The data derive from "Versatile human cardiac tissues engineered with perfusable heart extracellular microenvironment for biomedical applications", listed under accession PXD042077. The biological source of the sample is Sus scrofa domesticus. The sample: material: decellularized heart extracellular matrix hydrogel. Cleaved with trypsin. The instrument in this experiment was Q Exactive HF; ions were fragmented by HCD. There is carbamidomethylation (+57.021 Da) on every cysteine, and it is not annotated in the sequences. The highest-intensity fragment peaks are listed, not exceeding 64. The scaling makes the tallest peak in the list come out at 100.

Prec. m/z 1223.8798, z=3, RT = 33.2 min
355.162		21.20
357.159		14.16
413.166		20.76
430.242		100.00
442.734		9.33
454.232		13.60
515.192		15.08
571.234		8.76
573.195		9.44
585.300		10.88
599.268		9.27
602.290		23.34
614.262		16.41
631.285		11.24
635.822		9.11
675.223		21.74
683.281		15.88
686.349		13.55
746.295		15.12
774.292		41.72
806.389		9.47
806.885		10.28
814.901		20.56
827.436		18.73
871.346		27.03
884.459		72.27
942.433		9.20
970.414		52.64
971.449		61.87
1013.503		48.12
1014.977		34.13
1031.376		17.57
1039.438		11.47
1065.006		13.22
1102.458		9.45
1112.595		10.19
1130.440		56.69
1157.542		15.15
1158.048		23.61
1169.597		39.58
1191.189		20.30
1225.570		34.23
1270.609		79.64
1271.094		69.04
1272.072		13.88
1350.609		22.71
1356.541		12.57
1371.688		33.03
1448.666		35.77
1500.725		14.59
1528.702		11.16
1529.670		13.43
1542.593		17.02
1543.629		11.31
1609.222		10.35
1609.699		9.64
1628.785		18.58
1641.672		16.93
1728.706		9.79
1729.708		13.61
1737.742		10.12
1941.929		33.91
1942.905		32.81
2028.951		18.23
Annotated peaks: 430.242 [y4] | 602.290 [y6 +GD] | 827.436 [y8 +PK] | 884.459 [y9 +G] | 442.734 [y9++] | 1013.503 [y10 +E] | 1169.597 [y12 +GV] | 585.300 [y12++] | 635.822 [y13++ +T] | 1371.688 [y14 +T] | 686.349 [y14++] | 1500.725 [y15 +E] | 1628.785 [y16 +Q] | 814.901 [y16++] | 1941.929 [y19 +PTD] | 2028.951 [y20 +S] | 1014.977 [y20++] | 1157.542 [y23++ +GEV] | 1350.609 [y26++ +CPE] | 1448.666 [y28++ +PV] | 454.232 [b5] | 614.262 [b6 +C] | 774.292 [b7 +C] | 871.346 [b8 +P] | 970.414 [b9 +V] | 1130.440 [b10 +C] | 1356.541 [b12 +PE] | 1542.593 [b14 +GE] | 1641.672 [b15 +V] | 1728.706 [b16 +S] | 806.389 [y16-NH3++] | 746.295 [a7] | 1102.458 [a10] | 355.162 [int. PAGE] | 357.159 [int. CPV] | 413.166 [int. PEGE] | 515.192 [int. PAGEC] | 571.234 [int. PTDQE] | 599.268 [int. PEGEVS] | 675.223 [int. PAGECC] | 806.885 [y16-NH3++ isotope] | 1158.048 [y23++ isotope] | 1729.708 [b16 isotope]
Proposed peptides:
  VPAGECCPVCPEGEVSPTDQETTGVEGPKGDTGPR | fairly high
PTMs: only the fixed ones
Elemental formula: C149H237N43O59S3
Mass error: +4.0 ppm
Share of listed intensity explained: 69%
Protein match: Alpha1 chain of type I collagen (COL1A1, A0A1S7J210)
Residues: 89-123
Organism: Sus scrofa
Measured neutral mass: 3668.618 Da